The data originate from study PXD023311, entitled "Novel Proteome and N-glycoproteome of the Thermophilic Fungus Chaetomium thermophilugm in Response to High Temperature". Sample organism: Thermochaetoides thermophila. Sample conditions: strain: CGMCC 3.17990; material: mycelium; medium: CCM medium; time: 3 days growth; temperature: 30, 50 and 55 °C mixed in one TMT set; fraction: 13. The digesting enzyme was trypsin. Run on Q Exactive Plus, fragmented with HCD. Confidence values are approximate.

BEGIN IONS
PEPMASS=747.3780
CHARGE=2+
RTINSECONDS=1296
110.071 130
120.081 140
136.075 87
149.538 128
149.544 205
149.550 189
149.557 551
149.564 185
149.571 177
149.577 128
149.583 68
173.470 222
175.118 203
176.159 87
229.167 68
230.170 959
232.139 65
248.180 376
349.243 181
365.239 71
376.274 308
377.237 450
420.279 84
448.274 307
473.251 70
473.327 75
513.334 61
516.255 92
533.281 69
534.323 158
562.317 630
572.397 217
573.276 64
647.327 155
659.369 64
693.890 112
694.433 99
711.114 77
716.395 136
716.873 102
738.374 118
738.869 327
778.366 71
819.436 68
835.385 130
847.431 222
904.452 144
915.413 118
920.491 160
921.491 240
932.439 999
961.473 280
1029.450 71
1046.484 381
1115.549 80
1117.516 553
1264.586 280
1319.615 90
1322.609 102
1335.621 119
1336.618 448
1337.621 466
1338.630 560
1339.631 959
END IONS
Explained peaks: {"y1": 175.118, "y2": 232.139, "y5": 533.281, "y7": 647.327, "y8": 778.366, "y9": 835.385, "y10": 932.439, "y11": 1046.484, "y12": 1117.516, "b1": 377.237, "b2": 448.274, "b3": 562.317, "b4": 659.369, "b5": 716.395, "b6": 847.431, "b7": 904.452, "b8": 961.473, "b10": 1115.549, "y5-NH3": 516.255, "y6-NH3": 573.276, "y10-NH3": 915.413, "y11-NH3": 1029.450, "a1": 349.243, "a2": 420.279, "a3": 534.323, "a6": 819.436, "prec-H2O++": 738.374, "prec-NH3++": 738.869, "immonium F": 120.081, "whole tag": 230.170}
Match: [+229.1629]-FANPGMGGPGFGR
ID confidence: firm
Modifications: a TMT 6/10/11-plex tag on the N-terminus; Mass error: -2.2 ppm; Explained intensity: 50%; Cleavages seen: 11 of 12; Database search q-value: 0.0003; Source protein: RRM domain-containing protein (CTHT_0048550, G0SB16); Residues: 440-452; Organism: Chaetomium thermophilum; Neutral mass: 1492.741 Da; Order not shown by the fragments: P9-G10